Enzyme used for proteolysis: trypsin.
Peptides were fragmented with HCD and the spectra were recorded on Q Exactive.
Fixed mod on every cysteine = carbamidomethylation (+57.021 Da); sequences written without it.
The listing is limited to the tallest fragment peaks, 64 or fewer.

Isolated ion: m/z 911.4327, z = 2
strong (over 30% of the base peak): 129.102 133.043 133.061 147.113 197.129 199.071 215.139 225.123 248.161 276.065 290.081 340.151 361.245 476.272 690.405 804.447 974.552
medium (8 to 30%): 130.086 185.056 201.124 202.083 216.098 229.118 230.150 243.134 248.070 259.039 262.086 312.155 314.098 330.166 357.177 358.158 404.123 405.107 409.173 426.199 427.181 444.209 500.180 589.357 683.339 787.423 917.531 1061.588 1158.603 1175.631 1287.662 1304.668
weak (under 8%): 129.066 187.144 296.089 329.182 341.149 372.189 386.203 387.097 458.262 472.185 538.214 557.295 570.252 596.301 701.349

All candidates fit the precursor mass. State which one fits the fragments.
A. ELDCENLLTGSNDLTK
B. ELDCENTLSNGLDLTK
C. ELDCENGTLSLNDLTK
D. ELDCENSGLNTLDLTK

D, sequence ELDCENSGLNTLDLTK. Matched b and y ions by option: 9 for A, 10 for B, 9 for C and 14 for D.

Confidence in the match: confident, 99%
Fragment annotation: a2 215.139, y2 248.161, y4 476.272, b2-H2O 225.123, b3-H2O 340.151, immonium C(cam) 133.043, y3 361.245, int(DC) 276.065, y7 804.447, y1 147.113, y9 974.552, y6 690.405, y1-H2O 129.102, int(CE) 290.081, y10 1061.588, y5 589.357, y11 1175.631, a3 330.166, int(DCE) 405.107, int(NTLD) 444.209, y1-NH3 130.086, int(NT) 216.098, y11-NH3 1158.603, int(CEN) 404.123, b2 243.134, int(LD) 229.118, y2-H2O 230.150, int(CE-CO) 262.086, int(DC-CO) 248.070, y8 917.531, y7-NH3 787.423, int(NS) 202.083, y12 1304.668, int(LD-CO) 201.124, b3 358.158, b4-H2O 500.180, int(NSGL) 372.189, int(GLNT) 386.203, int(DCE-H2O) 387.097, y4-H2O 458.262, int(LNT) 329.182